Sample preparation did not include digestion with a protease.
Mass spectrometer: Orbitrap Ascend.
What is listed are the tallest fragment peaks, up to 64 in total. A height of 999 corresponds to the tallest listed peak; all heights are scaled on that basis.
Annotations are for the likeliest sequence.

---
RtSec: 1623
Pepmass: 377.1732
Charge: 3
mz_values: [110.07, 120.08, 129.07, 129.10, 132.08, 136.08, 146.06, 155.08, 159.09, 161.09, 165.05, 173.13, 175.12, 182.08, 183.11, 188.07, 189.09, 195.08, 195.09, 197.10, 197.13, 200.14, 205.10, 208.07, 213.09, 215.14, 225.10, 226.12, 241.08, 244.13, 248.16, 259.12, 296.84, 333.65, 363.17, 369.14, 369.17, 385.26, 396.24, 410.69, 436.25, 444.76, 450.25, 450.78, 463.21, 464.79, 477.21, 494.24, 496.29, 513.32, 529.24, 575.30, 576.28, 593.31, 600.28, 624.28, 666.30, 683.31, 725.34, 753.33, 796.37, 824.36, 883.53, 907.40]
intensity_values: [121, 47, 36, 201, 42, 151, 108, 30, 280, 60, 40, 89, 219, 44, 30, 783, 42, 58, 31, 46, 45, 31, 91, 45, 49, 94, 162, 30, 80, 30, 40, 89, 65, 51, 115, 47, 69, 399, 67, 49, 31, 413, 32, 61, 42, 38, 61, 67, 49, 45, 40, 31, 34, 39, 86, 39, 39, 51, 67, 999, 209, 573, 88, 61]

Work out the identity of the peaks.
205.10 (y1 +W) | 225.10 (b2 +SH) | 624.28 (b6) | 753.33 (b7 +E) | 824.36 (b8 +A) | 463.21 (b9++ +T) | 907.40 (b9-H2O) | 197.10 (a2) | 725.34 (a7) | 796.37 (a8) | 110.07 (Imm-H) | 159.09 (Imm-W)

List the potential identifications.
1. SHERGGEATW - 0.99

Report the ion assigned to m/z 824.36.
m/z 824.36 corresponds to b8, i.e. the first 8 residues (SHERGGEA), charge 1+.

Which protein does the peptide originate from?
Golgi reassembly-stacking protein 1 (GORASP1, Q9BQQ3), residues 352 to 361.

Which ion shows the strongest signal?
The ion b7 accounts for m/z 753.33: the first 7 residues (SHERGGE), charge 1+.